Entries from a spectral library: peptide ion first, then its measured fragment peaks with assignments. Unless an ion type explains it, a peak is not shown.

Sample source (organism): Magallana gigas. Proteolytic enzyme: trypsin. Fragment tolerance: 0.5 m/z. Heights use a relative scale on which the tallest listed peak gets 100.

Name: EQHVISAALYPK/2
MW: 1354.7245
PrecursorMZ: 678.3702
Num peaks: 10
244.24 2 y2
476.25 4 b4-H2O
549.86 13 y10²⁺
589.29 3 b5-H2O
669.53 100 p-H2O²⁺
749.45 4 y7
750.34 1 y7 M+1
862.50 9 y8
863.49 3 y8 M+1
961.46 3 y9
Chance of being right: 99%